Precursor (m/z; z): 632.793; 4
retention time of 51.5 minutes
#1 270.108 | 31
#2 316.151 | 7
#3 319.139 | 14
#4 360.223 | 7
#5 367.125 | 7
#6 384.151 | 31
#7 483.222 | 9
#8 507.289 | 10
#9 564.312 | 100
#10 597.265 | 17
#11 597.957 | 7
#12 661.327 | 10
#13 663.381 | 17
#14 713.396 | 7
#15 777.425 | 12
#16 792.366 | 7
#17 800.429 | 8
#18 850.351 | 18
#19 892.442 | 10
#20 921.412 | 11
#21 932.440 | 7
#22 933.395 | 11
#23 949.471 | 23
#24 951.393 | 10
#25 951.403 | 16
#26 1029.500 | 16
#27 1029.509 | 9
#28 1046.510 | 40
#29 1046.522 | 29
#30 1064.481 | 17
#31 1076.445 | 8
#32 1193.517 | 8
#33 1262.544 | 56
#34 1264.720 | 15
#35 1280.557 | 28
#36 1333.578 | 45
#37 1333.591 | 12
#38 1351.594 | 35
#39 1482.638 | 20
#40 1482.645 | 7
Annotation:
270.11,int(PGD)
316.15,b3+
319.14,int(GFN)
360.22,y3+
384.15,int(PGDN)
483.22,int(PGDNV)
507.29,y4+
564.31,y5+
597.27,b10++
663.38,y6+
777.43,y7+
850.35,b7+
892.44,y8+
932.44,y9-NH3+
933.40,b17++
949.47,y9+
951.40,b8+
1029.50,y10-NH3+
1046.52,y10+
1064.48,b9+
1076.45,b20-NH3++
1193.52,b10+
1262.54,b11-H2O+
1280.56,b11+
1333.58,b12-H2O+
1351.59,b12+
1482.64,b13+
Candidates, best first:
  SVEMHHETLESAMPGDNVGFNVK	99%
Modifications: none; Elemental formula: C107H166N30O37S2; Share of listed intensity explained: 80%; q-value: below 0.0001; Observed mass: 2527.143 Da; Order not fixed by the main ion series: S1-E3, M4-E7, N21-K23

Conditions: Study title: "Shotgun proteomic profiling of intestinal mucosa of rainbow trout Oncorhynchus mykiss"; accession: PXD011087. Derived from Oncorhynchus mykiss. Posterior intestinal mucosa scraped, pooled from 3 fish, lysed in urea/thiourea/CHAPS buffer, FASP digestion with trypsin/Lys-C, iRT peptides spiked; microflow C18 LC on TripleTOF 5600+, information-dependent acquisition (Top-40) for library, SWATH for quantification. Experimental condition: material: posterior intestinal mucosa; treatment: Yersinia ruckeri biotype 2 (A7959-11) bath exposure; time: 3 days post exposure; extract: FASP tryptic digest. The digestion used trypsin. The spectra were recorded on TripleTOF 5600.